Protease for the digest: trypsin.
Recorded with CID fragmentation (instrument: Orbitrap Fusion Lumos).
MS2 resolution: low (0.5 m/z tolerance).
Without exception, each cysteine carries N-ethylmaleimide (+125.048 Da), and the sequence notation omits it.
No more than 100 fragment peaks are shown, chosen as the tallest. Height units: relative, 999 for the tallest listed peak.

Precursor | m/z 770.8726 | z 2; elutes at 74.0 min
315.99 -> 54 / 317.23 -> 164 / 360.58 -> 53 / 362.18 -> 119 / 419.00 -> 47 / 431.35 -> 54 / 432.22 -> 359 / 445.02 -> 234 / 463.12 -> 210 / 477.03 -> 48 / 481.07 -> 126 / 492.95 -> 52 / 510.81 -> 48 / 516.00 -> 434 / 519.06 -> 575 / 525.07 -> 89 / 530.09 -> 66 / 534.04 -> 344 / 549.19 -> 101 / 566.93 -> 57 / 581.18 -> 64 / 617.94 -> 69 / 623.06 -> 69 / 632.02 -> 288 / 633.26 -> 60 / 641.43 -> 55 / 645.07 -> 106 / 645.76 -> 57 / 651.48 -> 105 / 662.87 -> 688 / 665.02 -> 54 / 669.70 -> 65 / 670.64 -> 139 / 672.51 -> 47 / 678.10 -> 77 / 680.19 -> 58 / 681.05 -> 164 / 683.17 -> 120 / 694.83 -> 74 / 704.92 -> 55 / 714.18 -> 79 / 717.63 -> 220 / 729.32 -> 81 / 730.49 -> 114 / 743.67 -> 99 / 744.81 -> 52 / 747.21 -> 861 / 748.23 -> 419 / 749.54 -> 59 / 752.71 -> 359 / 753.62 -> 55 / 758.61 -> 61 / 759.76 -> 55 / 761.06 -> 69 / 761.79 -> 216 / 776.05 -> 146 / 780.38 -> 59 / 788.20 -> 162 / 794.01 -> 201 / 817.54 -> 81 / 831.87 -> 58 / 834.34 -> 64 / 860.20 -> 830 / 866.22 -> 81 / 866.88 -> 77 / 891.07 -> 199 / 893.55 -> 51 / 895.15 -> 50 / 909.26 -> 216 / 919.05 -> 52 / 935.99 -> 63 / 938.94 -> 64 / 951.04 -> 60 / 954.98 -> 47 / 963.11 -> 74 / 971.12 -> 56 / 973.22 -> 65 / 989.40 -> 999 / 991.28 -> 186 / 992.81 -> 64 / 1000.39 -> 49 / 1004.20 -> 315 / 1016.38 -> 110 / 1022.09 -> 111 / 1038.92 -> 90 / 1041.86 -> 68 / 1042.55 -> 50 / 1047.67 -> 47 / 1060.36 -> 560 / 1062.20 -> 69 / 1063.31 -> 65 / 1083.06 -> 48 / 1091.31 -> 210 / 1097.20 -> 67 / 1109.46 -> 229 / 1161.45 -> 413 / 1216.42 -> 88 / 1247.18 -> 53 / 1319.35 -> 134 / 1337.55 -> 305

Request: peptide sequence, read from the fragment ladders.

The precursor has m/z 770.8726 and charge 2+, which gives a neutral mass of 1539.731 Da.

y series (read from the C-terminus; start 19.018, water plus a proton):
y 317.23: +298.21 = residues not identified by this step
y 432.22: +114.99 = D
y 519.06: +86.84 = S
y 632.02: +112.96 = L/I
y 747.21: +115.19 = D
y 860.20: +112.99 = L/I
y 989.40: +129.20 = E
y 1060.36: +70.96 = A
y 1161.45: +101.09 = T
Gap between the last y ion and the whole peptide (MH+): 379.29 = residues not identified by this step

Here is the b series, read from the N-terminus and starting from a proton (1.007):
b 481.07: +480.06 = residues not identified by this step
b 681.05: +199.98 = a gap that could be A + E, or L/I + S, or T + V
b 794.01: +112.96 = L/I
b 909.26: +115.25 = D
b 1022.09: +112.83 = L/I
b 1109.46: +87.37 = S
b 1337.55: +228.09 = residues not identified by this step
From the last b ion to the whole peptide (MH+ - H2O): 185.18 = a gap that could be A + N, or G + K/Q

Joining the ladders at b 1337.55 and y 317.23: 113.03 = L/I

So far the sequence reads (379.29 Da)TAELDLSDL(185.18 Da), with masses in place of the unread parts. Leu and Ile weigh the same, so both are written L.

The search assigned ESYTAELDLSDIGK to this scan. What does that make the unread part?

379.29 = ESY (calculated 379.138)
185.18 = GK (calculated 185.116)
The peptide's calculated mass is 1539.730 Da.

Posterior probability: 99%
Annotation: 317.23 y(3), 432.22 y(4), 463.12 b(4)-H2O, 481.07 b(4), 519.06 y(5), 534.04 b(5)-H2O, 632.02 y(6), 662.87 y(12)++, 681.05 b(6), 729.32 y(7)-H2O, 747.21 y(7), 748.23 y(7) 13C, 761.79 prec-H2O++, 776.05 b(7)-H2O, 794.01 b(7), 860.20 y(8), 891.07 b(8)-H2O, 909.26 b(8), 989.40 y(9), 1022.09 b(9), 1060.36 y(10), 1091.31 b(10)-H2O, 1109.46 b(10), 1161.45 y(11), 1319.35 b(12)-H2O, 1337.55 b(12)